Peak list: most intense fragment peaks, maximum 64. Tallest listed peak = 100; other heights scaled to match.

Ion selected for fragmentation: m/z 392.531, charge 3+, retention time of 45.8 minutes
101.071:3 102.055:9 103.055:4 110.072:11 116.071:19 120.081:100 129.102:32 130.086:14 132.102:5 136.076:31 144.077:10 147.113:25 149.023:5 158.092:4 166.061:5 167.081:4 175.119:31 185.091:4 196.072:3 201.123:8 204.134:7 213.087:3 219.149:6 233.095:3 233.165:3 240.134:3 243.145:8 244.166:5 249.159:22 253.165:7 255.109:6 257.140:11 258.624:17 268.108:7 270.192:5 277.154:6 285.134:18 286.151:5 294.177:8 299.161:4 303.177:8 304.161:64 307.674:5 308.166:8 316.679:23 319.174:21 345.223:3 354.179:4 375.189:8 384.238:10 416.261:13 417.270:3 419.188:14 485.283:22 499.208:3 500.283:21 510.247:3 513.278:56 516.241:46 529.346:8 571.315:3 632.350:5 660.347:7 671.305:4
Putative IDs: {"LRNEFPDER": "99%"}
Elemental formula: C50H78N16O17
Monoisotopic mass: 1174.5731 Da
Explained intensity: 50%
Bonds covered: 7 of 8
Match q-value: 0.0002
Source protein: Glycerophosphodiester phosphodiesterase 1 (Gde1, Q9JL56)
Location: 145-153
Stretches of unproven order: L1-R2
Peak identities:
* 102.055 = imm E
* 120.081 = imm F
* 158.092 = y1-NH3
* 175.119 = y1
* 185.091 = int(PD-CO)
* 213.087 = int(PD)
* 253.165 = b2-NH3
* 257.140 = b4²⁺
* 258.624 = y4²⁺
* 270.192 = b2
* 286.151 = y2-H2O
* 304.161 = y2
* 384.238 = b3
* 419.188 = y3
* 485.283 = a4
* 513.278 = b4
* 516.241 = y4
* 632.350 = a5
* 660.347 = b5

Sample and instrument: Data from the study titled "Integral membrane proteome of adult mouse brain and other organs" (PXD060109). The sample is from Mus musculus. Conditions of this sample: genotype: wild type; material: intestine; extract: integral membrane fraction (carbonate-extracted); time: adult. The protease here was trypsin.